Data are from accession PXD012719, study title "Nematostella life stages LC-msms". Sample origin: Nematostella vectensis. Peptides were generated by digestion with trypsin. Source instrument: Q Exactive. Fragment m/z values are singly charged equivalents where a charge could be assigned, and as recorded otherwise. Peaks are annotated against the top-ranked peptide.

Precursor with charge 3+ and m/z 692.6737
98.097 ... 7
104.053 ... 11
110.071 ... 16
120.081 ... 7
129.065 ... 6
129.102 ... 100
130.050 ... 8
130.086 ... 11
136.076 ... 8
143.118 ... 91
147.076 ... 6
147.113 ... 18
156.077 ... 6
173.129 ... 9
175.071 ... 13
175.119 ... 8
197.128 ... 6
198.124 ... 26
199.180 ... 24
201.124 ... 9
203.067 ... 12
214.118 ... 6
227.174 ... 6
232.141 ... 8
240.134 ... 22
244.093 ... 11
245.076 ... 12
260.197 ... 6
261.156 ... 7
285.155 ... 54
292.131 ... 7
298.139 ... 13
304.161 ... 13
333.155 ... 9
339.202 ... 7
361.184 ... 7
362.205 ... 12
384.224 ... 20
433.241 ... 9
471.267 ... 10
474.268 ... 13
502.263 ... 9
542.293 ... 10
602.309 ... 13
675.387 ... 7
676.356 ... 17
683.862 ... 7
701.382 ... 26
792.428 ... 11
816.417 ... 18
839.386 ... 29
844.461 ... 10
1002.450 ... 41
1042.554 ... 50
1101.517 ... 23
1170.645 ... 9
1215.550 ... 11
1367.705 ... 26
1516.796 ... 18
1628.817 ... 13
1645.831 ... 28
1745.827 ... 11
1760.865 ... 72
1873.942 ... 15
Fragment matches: y1-H2O 129.102, y1-NH3 130.086, y1 147.113, a2 175.071, b2 203.067, y2 260.197, b3-H2O 298.139, y10-NH3 1170.645, y13 1516.796, y14-NH3 1628.817, y14 1645.831, y15 1760.865, y16 1873.942
Rank 1: DSIDEAEERESNAKLELK
Confidence: 90%
Mods: none
Molecular formula: C85H142N24O36
Monoisotopic mass: 2075.0019 Da
Precursor error: -1.2 ppm
Intensity explained: 29%
Bond coverage: 6 of 17
Taxon: Nematostella vectensis
Observed mass: 2074.999 Da
Order not shown by the fragments: D1-S2, A6-E16